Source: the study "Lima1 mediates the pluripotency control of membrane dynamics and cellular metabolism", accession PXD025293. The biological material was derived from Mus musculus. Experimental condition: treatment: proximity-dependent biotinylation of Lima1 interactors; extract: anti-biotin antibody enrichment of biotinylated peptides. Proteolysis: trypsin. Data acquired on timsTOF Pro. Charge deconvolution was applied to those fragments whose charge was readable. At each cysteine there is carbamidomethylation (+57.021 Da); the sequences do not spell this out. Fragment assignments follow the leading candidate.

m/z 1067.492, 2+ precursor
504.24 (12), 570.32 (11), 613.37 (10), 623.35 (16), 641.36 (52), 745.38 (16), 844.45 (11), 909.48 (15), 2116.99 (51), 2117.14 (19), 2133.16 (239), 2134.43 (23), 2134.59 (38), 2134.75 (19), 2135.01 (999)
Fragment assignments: -
Proposed sequence: no peptide assigned